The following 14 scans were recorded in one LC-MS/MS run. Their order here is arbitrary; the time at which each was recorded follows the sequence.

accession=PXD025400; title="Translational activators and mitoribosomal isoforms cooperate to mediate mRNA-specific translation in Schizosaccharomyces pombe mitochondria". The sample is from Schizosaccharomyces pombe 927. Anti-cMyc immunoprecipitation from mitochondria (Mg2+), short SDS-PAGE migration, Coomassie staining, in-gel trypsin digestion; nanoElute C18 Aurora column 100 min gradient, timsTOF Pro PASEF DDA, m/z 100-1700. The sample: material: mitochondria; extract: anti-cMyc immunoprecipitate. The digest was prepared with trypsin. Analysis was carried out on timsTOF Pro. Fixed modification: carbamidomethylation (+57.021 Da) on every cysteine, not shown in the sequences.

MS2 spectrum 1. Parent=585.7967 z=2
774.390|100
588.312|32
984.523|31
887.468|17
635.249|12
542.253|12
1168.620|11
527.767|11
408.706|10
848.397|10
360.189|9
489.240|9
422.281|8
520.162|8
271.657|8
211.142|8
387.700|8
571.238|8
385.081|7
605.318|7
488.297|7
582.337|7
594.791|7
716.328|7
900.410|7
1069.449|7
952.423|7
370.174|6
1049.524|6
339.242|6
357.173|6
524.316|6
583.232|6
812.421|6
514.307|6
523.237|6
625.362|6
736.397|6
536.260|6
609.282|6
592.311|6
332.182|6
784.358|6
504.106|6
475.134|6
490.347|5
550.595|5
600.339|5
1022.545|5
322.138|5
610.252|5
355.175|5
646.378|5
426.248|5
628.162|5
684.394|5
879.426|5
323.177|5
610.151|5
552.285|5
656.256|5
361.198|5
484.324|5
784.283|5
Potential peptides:
#1 GEPIWVNAER, probability 99%
Peak labels: y4 (489.24), y5 (588.31), y6 (774.39), y6 2+ (387.70), y7 (887.47), y8 (984.52)
Recorded at 57.6 min

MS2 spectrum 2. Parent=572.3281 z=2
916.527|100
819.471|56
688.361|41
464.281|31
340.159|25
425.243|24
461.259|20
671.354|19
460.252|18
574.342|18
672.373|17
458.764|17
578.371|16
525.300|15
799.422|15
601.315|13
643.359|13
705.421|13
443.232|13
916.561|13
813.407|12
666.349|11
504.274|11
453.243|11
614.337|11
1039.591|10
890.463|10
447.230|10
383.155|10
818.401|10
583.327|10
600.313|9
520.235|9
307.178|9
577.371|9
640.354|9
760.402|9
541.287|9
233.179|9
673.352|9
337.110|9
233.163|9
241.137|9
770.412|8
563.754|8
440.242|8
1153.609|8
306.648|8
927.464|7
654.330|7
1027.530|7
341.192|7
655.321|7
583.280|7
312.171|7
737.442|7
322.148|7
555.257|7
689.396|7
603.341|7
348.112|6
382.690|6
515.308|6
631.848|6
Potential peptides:
#1 NLPNQIFAVK, probability 99%
Peak labels: y4 (464.28), y5 (577.37), y6 (705.42), y7 (819.47), y8 (916.53), y8 2+ (458.76), y9 2+ (515.31), b3-H2O (307.18), int. PNQ (340.16), int. LPNQ (453.24), int. QIFA (460.25), int. PNQIF (600.31), int. PNQIFA (671.35)
Recorded at 67.6 min

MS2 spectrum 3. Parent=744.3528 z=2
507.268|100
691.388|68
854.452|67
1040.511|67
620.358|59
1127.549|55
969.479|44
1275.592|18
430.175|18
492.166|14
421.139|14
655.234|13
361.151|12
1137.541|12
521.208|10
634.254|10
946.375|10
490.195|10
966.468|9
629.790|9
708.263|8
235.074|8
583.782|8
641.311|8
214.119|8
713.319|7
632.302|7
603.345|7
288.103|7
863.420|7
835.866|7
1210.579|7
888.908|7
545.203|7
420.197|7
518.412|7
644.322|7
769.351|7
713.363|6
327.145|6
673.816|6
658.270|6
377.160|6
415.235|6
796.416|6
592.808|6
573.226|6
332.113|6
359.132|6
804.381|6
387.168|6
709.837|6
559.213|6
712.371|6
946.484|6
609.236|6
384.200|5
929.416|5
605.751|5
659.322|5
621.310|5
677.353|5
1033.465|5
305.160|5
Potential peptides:
#1 AAAM[Oxidation]SADYAIGQFR, probability 99%
Peak labels: y4 (507.27), y5 (620.36), y6 (691.39), y7 (854.45), y8 (969.48), y9 (1040.51), y10 (1127.55), b3 (214.12), b4 (361.15), b7 (634.25), y2-NH3 (305.16), y11-CH4SO (1210.58), b5-H2O (430.18), int. M[Oxidation]S (235.07), int. M[Oxidation]SAD (421.14)
Recorded at 59.6 min

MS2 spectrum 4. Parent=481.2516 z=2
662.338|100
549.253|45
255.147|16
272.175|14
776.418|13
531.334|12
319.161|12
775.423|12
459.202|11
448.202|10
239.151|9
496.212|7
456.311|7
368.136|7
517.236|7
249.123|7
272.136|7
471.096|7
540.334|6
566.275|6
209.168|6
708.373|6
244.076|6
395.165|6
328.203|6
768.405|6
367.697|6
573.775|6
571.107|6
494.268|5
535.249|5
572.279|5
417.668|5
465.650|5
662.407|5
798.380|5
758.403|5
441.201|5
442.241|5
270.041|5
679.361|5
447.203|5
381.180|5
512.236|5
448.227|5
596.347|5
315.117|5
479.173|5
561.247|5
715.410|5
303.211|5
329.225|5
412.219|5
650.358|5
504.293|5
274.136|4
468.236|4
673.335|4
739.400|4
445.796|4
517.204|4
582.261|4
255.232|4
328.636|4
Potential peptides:
#1 WILTEDGK, probability 99%
Peak labels: y3 (319.16), y4 (448.20), y5 (549.25), y6 (662.34), y7 (775.42), y7-NH3 (758.40), a2 (272.18)
Recorded at 57.8 min

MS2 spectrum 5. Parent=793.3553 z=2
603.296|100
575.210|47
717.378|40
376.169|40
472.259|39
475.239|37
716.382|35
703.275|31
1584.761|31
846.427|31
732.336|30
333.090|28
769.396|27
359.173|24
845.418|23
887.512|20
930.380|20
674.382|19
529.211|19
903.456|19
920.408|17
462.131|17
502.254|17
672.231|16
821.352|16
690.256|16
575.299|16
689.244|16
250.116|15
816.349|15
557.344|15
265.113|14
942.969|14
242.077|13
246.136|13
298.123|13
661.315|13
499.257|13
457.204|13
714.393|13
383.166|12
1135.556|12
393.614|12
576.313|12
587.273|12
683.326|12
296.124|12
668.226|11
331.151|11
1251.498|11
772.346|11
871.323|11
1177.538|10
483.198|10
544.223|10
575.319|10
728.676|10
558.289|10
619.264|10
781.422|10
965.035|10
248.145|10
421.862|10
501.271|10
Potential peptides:
#1 IMMVQLEGCDINY, probability 99%
Peak labels: y2 (296.12), b3 (376.17), b4 (475.24), b5 (603.30), b6 (716.38), b7 (845.42), a5 (575.30), int. MVQ (359.17), int. MVQL (472.26)
Recorded at 89.2 min

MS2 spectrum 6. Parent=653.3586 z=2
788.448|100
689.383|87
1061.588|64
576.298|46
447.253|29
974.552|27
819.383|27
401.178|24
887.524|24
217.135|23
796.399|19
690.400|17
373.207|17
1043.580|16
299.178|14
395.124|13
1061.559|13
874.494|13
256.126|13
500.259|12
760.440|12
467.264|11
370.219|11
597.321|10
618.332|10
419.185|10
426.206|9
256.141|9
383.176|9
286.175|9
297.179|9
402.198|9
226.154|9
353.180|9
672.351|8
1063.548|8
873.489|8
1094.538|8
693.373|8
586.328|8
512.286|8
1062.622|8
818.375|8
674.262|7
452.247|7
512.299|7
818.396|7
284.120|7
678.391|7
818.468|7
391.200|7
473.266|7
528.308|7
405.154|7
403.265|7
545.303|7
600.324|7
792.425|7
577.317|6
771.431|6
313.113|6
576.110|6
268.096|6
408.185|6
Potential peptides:
#1 MLSSVVLESNVK, probability 99%
Peak labels: y4 (447.25), y5 (576.30), y6 (689.38), y7 (788.45), y8 (887.52), y9 (974.55), y10 (1061.59), y6-NH3 (672.35), y7-NH3 (771.43), y10-H2O (1043.58), b4-H2O (401.18), b5-H2O (500.26), a2 (217.14), int. SVV (286.18), int. SSVV (373.21)
Recorded at 63.1 min

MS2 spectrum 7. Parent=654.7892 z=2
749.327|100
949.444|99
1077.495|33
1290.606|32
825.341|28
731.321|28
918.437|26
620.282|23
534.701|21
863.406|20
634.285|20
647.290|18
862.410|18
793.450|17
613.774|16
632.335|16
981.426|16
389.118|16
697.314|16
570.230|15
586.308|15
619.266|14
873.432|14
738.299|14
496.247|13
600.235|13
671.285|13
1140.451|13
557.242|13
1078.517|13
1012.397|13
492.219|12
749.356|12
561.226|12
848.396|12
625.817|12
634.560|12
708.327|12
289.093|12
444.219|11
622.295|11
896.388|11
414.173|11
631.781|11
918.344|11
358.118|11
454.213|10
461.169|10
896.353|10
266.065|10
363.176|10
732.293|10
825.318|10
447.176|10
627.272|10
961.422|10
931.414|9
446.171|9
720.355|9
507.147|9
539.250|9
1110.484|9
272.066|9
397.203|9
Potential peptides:
#1 ACQSIEQEMGR, probability 99%
Peak labels: y3 (363.18), y4 (492.22), y5 (620.28), y6 (749.33), y7 (862.41), y8 (949.44), y9 (1077.50), y9 2+ (539.25), y10 2+ (619.27), y6-H2O (731.32), y6-NH3 (732.29), y8-H2O (931.41), b6-H2O (671.29), int. QEMG (446.17)
Recorded at 41.2 min

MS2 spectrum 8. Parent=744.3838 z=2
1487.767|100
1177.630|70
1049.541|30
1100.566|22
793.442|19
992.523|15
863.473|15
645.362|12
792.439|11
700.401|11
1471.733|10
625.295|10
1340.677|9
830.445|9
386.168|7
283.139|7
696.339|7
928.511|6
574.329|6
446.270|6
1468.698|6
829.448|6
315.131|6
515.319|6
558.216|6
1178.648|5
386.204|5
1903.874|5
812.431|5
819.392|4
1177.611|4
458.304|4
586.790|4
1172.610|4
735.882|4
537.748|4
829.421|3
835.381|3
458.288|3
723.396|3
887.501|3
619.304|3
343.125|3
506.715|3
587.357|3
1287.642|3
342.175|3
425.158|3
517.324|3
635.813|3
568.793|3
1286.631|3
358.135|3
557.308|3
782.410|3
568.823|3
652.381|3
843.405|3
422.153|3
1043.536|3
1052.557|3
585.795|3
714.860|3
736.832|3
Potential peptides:
#1 FYKGEAFAQSIAR, probability 99%
Peak labels: y4 (446.27), y5 (574.33), y6 (645.36), y7 (792.44), y8 (863.47), y9 (992.52), y10 (1049.54), y11 (1177.63), y12 (1340.68), b5 (625.30), b6 (696.34), b7 (843.41), y5-NH3 (557.31), a2 (283.14), parent-NH3 2+ (735.88), parent (1487.77), int. KGEA (386.20)
Recorded at 54.5 min

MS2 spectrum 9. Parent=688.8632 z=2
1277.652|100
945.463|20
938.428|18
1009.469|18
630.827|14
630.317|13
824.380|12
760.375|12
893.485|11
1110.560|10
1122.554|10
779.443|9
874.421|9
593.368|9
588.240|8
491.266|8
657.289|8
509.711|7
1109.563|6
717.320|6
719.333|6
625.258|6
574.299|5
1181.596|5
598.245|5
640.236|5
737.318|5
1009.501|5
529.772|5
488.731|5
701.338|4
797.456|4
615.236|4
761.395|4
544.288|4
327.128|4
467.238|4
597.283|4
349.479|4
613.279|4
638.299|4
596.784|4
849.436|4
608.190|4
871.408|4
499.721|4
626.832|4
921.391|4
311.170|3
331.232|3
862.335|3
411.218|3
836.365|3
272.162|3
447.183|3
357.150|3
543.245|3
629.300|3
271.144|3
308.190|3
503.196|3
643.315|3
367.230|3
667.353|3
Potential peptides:
#1 VPATDNWSLFVK, probability 99%
Peak labels: y5 (593.37), y6 (779.44), y7 (893.49), y9 (1109.56), y11 (1277.65), b8 (871.41), y11-H2O 2+ (630.32), y11-NH3 2+ (630.83)
Recorded at 78.8 min

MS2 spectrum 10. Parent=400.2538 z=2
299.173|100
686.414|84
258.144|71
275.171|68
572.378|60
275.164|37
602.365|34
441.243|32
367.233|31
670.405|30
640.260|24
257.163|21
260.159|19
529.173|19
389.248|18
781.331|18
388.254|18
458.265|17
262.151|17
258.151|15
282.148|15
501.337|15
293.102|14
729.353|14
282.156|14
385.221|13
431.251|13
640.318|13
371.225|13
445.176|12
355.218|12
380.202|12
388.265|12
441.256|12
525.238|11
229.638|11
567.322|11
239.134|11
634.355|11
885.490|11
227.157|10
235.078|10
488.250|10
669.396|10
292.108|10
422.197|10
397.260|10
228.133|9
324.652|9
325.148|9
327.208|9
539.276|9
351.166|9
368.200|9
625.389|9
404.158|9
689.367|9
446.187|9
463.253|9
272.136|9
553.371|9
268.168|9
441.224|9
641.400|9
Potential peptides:
#1 LNALIQK, probability 99%
Peak labels: y2 (275.17), y3 (388.25), y4 (501.34), y5 (572.38), y6 (686.41), b2 (228.13), b3 (299.17), y2-NH3 (258.14), y3-NH3 (371.23), y6-NH3 (669.40), b3-NH3 (282.15)
Recorded at 42.2 min

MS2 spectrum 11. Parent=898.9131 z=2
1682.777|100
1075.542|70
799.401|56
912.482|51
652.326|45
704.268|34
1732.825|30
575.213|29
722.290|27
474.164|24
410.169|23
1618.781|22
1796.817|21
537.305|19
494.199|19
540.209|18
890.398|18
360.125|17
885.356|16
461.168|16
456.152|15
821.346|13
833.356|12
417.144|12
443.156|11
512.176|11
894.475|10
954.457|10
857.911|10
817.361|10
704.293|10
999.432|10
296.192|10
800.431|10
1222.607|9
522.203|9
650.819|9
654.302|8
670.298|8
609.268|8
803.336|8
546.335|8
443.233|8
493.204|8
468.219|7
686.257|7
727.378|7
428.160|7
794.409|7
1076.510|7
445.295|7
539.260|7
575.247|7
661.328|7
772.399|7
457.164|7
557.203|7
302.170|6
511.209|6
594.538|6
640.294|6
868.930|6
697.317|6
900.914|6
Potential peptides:
#1 GGPM[Oxidation]DTFYLFDNYIK, probability 99%
Peak labels: y4 (537.31), y5 (652.33), y6 (799.40), y7 (912.48), y8 (1075.54), y9 (1222.61), y13 (1682.78), b5 (474.16), b6 (575.21), b7 (722.29), b8 (885.36), y7-H2O (894.48), y13-CH4SO (1618.78), b5-CH4SO (410.17), b5-H2O (456.15), b6-H2O (557.20), b7-H2O (704.27), b8-CH4SO (821.35), parent-NH3 2+ (890.40), parent (1796.82), int. PM[Oxidation]D (360.13), int. GPM[Oxidation]D (417.14), int. PM[Oxidation]DT (461.17), int. FDNY (540.21)
Recorded at 94.0 min

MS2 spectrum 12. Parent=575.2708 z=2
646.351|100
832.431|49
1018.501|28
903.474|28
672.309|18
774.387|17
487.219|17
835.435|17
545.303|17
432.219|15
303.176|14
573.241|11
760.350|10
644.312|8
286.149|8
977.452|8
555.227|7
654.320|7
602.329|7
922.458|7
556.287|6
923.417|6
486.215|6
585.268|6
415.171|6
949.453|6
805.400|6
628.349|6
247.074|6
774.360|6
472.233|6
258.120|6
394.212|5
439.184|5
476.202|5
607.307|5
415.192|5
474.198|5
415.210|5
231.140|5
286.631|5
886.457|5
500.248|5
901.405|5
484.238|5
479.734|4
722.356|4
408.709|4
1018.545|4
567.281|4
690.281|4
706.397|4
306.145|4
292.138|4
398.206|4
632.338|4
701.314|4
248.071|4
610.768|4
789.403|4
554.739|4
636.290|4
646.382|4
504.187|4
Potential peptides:
#1 MDAWTLEQR, probability 99%
Peak labels: y2 (303.18), y3 (432.22), y4 (545.30), y5 (646.35), y6 (832.43), y7 (903.47), y8 (1018.50), b2 (247.07), b4 (504.19), y2-NH3 (286.15), y3-NH3 (415.19), int. DAWT (474.20)
Recorded at 59.5 min

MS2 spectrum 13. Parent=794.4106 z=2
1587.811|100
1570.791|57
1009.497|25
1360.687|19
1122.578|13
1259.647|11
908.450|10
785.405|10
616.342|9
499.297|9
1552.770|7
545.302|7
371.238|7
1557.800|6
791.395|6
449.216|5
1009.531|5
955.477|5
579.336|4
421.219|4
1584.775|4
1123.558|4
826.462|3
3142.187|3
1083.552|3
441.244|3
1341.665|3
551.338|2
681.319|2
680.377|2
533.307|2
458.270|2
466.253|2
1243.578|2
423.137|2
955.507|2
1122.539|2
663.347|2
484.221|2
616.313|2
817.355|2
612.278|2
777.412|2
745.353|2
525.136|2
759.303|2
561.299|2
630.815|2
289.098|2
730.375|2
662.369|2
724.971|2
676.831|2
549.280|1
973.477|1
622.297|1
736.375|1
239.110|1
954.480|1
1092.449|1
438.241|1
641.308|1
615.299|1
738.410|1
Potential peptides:
#1 QVTHLTEYASPSVR, probability 98%
Peak labels: y4 (458.27), y5 (545.30), y6 (616.34), y8 (908.45), y9 (1009.50), y10 (1122.58), y11 (1259.65), y12 (1360.69), y13 2+ (730.38), b5 (579.34), b6 (680.38), y4-NH3 (441.24), b4-NH3 (449.22), b6-H2O (662.37), b6-NH3 (663.35), b7-H2O (791.40), b8-H2O (954.48), parent-H2O 2+ (785.41), parent (1587.81)
Likely interfering peptide: EVLCQENNVQPVR (2+, m/z 792.89): y3 (371.24), y4 (499.30), y9 (1083.55), y10 (1243.58)
Recorded at 47.3 min

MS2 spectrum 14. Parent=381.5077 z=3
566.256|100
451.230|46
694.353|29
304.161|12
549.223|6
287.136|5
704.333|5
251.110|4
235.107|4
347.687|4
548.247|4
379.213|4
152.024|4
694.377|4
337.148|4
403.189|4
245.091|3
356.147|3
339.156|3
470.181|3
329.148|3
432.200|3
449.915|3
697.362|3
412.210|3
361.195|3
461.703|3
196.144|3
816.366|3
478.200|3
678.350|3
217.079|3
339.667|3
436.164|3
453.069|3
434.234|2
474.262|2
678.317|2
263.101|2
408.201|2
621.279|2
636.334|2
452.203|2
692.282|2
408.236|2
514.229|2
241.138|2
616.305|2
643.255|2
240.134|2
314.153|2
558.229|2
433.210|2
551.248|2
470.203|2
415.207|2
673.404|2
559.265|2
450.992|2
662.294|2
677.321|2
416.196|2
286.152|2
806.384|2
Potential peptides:
#1 GFDEKDFER, probability 99%
Peak labels: y2 (304.16), y3 (451.23), y4 (566.26), y5 (694.35), b6 (692.28), y2-H2O (286.15), y2-NH3 (287.14), y4-H2O (548.25), y5-NH3 (677.32), int. FD-CO (235.11), int. FD (263.10)
Recorded at 43.2 min